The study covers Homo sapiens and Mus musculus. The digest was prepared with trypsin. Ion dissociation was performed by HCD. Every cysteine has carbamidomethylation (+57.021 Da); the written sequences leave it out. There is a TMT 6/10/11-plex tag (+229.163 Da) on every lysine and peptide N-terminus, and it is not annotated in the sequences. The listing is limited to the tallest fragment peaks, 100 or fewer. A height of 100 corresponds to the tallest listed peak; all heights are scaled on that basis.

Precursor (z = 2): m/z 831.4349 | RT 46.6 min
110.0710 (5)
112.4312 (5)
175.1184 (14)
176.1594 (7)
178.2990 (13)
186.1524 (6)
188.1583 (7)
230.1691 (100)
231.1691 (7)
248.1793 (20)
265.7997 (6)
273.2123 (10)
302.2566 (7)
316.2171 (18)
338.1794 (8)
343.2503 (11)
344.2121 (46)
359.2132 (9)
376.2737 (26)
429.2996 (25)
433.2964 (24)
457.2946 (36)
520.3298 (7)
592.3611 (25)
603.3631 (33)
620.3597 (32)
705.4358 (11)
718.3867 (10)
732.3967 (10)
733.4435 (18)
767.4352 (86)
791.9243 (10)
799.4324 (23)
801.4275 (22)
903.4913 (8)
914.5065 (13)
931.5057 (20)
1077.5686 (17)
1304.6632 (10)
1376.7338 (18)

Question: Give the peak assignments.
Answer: y1 +K 376.27 | y2 +G 433.30 | y3 +S 520.33 | b1 +N 344.21 | b2 +I 457.29 | b3 +Y 620.36 | b4 +L 733.44 | y4-64 603.36 | b6-64 931.51 | a1 316.22 | a2 429.30 | a3 592.36 | prec-64^2 799.43 | tag ion 230.17

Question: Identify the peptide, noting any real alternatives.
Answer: NIYLM[Oxidation]DM[Oxidation]SGK [very high, 99%]

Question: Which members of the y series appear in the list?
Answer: y1, y2 and y3.

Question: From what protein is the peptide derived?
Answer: Replication protein A 70 kDa DNA-binding subunit (Rpa1, Q8VEE4, Mus musculus), residues 354 to 363.

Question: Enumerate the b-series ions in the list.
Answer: b1, b2, b3 and b4.

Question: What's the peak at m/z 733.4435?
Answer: The ion b4 accounts for m/z 733.4435: the first 4 residues (NIYL), charge 1+.